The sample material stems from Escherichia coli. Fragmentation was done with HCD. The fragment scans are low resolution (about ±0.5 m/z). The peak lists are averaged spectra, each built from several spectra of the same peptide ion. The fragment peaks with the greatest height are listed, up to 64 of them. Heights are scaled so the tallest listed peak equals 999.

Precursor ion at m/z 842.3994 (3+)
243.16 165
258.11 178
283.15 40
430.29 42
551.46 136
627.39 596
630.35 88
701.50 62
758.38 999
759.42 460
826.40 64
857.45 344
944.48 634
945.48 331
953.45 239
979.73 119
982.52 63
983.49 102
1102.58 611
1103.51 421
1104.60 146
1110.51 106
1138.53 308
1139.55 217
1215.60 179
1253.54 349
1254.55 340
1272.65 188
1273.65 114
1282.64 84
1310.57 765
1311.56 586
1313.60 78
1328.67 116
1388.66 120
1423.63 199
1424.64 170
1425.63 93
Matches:
1) Q[-17.0265]AQQELRDWN[+0.9840]GLGTSVMEVSHR	good
Mods: cyclisation to pyroglutamate on Q1 and deamidation on N10
Calculated monoisotopic mass: 2524.1765 Da
Bond coverage: 9 of 21
Protein match: Phosphoserine aminotransferase (serC, P23721)
Protein's organism: Escherichia coli
Order not fixed by the main ion series: Q1-E5, L6-W9, G13-T14, E18-R22
Fragment matches: 627.39 -> y5, 758.38 -> y6, 857.45 -> y7, 944.48 -> y8, 1102.58 -> y10, 1215.60 -> y11, 1272.65 -> y12, 979.73 -> y17(2+), 1138.53 -> b9, 1253.54 -> b10, 1310.57 -> b11, 1423.63 -> b12, 283.15 -> a3, 1110.51 -> a9, 1282.64 -> a11, 759.42 -> y6 M+1, 945.48 -> y8 M+1, 1103.51 -> y10 M+1, 1139.55 -> b9 M+1, 1254.55 -> b10 M+1, 1273.65 -> y12 M+1, 1311.56 -> b11 M+1, 1424.64 -> b12 M+1